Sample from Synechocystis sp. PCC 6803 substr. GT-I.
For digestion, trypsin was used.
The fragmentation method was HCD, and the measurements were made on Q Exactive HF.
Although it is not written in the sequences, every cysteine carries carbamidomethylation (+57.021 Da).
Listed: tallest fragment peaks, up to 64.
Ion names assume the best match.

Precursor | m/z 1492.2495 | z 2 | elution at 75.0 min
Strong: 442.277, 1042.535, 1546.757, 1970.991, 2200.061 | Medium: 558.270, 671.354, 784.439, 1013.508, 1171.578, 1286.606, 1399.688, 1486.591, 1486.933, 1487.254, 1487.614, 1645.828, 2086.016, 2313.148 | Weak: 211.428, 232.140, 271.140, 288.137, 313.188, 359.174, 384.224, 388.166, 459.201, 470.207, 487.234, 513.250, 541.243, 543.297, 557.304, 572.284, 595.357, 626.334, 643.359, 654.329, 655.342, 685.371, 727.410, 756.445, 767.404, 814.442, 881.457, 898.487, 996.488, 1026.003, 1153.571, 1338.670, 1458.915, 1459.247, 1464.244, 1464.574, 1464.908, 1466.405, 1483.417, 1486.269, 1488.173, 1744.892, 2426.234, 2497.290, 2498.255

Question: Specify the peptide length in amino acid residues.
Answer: 28 amino acid residues.

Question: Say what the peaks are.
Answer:
232.140 y2
271.140 AQA internal
288.137 b3
313.188 QAL internal
359.174 b4
384.224 AQAL internal
388.166 GMAQ internal
442.277 y4
470.207 b5-17
487.234 b5
541.243 b6-17
557.304 y5
558.270 b6
643.359 a7
654.329 b7-17
671.354 b7
727.410 y7
756.445 a8
784.439 b8
814.442 y8
881.457 b9-17
898.487 b9
996.488 b10-17
1013.508 b10
1042.535 y10
1153.571 y11-18
1171.578 y11
1286.606 y12
1338.670 b13
1399.688 y13
1546.757 y14
1645.828 y15
1744.892 y16
1970.991 y18
2086.016 y19
2200.061 y20
2313.148 y21
2426.234 y22

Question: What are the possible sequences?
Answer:
* VGMAQALINDPEVVFLDEPMSGLDPLGR (0.99)

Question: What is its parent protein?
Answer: Uncharacterized ABC transporter ATP-binding protein sll0415 (sll0415, P22040), residues 194 to 221.

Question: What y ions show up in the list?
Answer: y2, y4, y5, y7, y8, y10, y11, y12, y13, y14, y15, y16, y18, y19, y20, y21 and y22.

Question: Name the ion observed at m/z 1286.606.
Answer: The ion observed at m/z 1286.606 is y12. It represents the last 12 residues (DEPMSGLDPLGR), charge 1+.